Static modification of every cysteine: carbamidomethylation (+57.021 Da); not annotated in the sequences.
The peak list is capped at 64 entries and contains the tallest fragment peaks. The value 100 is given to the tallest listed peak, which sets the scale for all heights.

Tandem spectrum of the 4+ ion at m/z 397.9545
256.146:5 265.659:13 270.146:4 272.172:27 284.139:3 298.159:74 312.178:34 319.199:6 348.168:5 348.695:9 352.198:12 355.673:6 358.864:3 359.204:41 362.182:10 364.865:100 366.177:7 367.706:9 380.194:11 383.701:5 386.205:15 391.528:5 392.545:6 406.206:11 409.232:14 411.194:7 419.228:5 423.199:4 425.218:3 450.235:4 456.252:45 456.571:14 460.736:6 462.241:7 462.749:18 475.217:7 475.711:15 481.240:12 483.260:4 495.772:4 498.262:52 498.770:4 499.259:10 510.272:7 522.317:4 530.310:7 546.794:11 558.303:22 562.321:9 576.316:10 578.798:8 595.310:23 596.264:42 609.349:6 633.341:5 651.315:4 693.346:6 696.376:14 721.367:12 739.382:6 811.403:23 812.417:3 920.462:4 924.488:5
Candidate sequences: {"GFEVHVADTADKATK": "highly likely, 90%"}
Theoretical neutral mass: 1587.7893 Da
Protein: Response regulator FrzZ (frzZ, Q1D4V4)
Taxon: Myxococcus xanthus
Observed mass: 1587.789 Da
Residues the ladder does not order: T9-A10, D11-K12, A13-K15
Peak labels: 319.199 -> y3+, 367.706 -> y7++, 383.701 -> y14++++, 386.205 -> y11+++, 419.228 -> y12+++, 425.218 -> y8++, 460.736 -> y9++, 462.241 -> y13+++, 510.272 -> y10++, 562.321 -> y5+, 578.798 -> y11++, 651.315 -> b6-H2O+, 920.462 -> y9+

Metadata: The origin of the sample is Myxococcus xanthus DK 1622. Conditions of this sample: strain: DK1622 background; material: cells. The protease used was trypsin. Instrument: Orbitrap Exploris 480, HCD.